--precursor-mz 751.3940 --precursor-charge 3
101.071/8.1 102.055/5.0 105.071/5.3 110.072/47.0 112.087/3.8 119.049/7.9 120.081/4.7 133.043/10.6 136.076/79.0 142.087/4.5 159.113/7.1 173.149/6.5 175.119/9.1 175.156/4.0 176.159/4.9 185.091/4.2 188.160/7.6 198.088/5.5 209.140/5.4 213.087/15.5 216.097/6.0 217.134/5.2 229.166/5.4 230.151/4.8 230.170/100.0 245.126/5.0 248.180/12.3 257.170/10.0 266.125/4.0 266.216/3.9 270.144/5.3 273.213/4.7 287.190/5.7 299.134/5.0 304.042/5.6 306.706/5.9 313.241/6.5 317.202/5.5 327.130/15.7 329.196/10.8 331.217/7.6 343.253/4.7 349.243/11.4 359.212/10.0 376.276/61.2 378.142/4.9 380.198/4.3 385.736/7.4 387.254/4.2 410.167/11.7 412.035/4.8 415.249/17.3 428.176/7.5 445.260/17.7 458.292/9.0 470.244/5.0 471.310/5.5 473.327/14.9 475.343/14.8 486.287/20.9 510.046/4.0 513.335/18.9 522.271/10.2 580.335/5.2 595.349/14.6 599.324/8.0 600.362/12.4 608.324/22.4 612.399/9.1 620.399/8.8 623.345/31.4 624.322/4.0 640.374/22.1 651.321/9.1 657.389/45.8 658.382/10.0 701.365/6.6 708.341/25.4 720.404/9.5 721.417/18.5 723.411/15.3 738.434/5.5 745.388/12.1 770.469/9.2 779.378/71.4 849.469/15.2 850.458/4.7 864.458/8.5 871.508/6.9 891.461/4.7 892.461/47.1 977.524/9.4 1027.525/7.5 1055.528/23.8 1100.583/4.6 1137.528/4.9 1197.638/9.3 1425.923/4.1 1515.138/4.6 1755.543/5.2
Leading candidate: [TMT6plex]-EYEGAIYPDNTIGSHK[TMT6plex]
Confidence in the match: 99%
Alternative assignments: -
Mods: a TMT 6/10/11-plex tag on the N-terminus and a TMT 6/10/11-plex tag on K16 | Molecular formula: C95[13C]8H156N22[15N]2O32 | Calculated mass: 2251.1527 Da | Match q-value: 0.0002 | Measured neutral mass: 2251.160 Da | Residues whose order the peaks leave open: D9-N10
Assigned peaks: y1 at 376.28 | y2 at 513.34 | y2++ at 257.17 | y3 at 600.36 | y4 at 657.39 | y4++ at 329.20 | y5 at 770.47 | y5++ at 385.74 | y6 at 871.51 | y8 at 1100.58 | y9 at 1197.64 | y9++ at 599.32 | b1 at 359.21 | b2 at 522.27 | b3 at 651.32 | b4 at 708.34 | b5 at 779.38 | b6 at 892.46 | b7 at 1055.53 | a1 at 331.22 | a7 at 1027.53 | parent-H2O+++ at 745.39 | internal-PD-CO at 185.09 | internal-NT-H2O at 198.09 | internal-PD at 213.09 | internal-NT at 216.10 | internal-PDN at 327.13 | internal-PDNT at 428.18 | imm E at 102.06 | imm H at 110.07 | imm Y at 136.08 | cleaved tag at 230.17

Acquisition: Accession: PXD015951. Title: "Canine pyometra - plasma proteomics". The sample was obtained from Canis lupus familiaris. Plasma proteome profiles of dogs with pyometra, a uterine inflammatory disease from secondary bacterial infection, were compared with clinically healthy dogs. Six healthy and six affected bitches were analysed with TMT sixplex labelling, with a pooled internal standard in each set. enzyme=trypsin. Spectra were acquired on Q Exactive Plus.